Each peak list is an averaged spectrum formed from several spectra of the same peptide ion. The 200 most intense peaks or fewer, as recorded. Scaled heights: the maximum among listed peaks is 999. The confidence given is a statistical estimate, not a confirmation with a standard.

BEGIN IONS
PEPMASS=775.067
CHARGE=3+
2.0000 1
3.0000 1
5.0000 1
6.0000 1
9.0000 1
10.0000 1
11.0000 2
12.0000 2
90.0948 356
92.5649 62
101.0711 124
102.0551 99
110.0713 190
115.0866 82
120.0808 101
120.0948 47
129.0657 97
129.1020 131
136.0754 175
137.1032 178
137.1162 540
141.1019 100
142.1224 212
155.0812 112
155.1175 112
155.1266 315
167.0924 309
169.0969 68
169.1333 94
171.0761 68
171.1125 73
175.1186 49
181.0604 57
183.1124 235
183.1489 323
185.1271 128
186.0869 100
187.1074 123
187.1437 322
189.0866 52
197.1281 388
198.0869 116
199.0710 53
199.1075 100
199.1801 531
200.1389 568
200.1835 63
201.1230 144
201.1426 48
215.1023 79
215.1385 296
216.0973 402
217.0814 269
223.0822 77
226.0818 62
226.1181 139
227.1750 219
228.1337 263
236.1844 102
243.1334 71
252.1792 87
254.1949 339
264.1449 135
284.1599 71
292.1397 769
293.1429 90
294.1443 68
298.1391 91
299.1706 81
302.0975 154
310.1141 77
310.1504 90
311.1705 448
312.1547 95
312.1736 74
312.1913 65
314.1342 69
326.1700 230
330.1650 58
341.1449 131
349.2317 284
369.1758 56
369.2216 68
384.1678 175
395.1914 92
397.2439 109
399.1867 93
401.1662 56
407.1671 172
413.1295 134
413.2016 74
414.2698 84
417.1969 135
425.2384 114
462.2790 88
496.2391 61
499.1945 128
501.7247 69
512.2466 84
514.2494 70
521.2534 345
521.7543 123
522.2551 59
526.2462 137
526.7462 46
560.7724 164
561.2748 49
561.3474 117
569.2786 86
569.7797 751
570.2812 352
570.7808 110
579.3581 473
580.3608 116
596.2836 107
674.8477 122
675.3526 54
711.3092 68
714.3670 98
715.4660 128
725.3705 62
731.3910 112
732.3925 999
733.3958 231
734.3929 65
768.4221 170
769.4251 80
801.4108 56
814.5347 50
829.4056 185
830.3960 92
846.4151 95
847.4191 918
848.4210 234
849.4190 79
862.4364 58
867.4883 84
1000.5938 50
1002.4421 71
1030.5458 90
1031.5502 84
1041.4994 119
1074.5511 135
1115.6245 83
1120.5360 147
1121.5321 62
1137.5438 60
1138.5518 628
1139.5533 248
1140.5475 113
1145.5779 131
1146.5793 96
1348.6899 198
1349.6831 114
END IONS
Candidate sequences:
  ITNITDVTPIPHNGC(nem)RPPK(nem) (60%)
  something else (40%)
Matched peaks:
110.0713 → imm. H
187.1437 → a(2)
197.1281 → b(2)-H2O
215.1385 → b(2)
311.1705 → b(3)-H2O
312.1547 → b(3)-NH3
312.1736 → b(3)-H2O+i
369.2216 → y(2)
417.1969 → y(5)-NH3²⁺
425.2384 → b(4)-NH3

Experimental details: The sample was obtained from Escherichia coli. These are HCD spectra.